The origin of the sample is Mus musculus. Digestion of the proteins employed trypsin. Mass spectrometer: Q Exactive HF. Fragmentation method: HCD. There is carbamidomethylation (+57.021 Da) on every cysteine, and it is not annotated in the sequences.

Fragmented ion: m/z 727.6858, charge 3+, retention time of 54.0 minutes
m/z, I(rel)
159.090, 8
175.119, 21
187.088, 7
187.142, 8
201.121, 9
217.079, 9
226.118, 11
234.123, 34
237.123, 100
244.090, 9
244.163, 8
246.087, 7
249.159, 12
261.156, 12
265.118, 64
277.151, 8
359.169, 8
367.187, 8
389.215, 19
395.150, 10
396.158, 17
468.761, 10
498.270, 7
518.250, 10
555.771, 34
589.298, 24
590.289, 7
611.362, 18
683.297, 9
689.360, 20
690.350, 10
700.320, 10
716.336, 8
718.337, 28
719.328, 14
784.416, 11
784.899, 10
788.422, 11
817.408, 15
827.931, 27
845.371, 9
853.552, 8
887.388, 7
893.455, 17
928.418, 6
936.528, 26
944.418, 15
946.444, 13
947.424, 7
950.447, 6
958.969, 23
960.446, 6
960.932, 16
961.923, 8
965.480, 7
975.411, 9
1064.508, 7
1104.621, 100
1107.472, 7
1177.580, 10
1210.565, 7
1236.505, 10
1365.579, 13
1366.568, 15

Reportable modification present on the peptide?
Yes, the peptide has deamidation on N6.

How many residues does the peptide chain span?
The peptide is 19 residues long.

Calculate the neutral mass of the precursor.
In daltons, 2180.036, from (m/z − 1.00728) × 3.

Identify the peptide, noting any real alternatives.
  TYMMSN(+0.98)GYKPAPLDLSHVR | 90%

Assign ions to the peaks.
- y1, 175.119
- y5, 611.362
- y8, 936.528
- y8(2+), 468.761
- y10, 1104.621
- y14(2+), 784.416
- y15(2+), 827.931
- y16(2+), 893.455
- y17(2+), 958.969
- b2, 265.118
- b3, 396.158
- y17-NH3(2+), 950.447
- b13-H2O(2+), 719.328
- a2, 237.123
- int(YKP), 389.215

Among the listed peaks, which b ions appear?
b2 and b3.

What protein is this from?
Ryanodine receptor 1 (Ryr1, E9PZQ0), residues 959 to 977.

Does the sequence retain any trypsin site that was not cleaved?
No, none.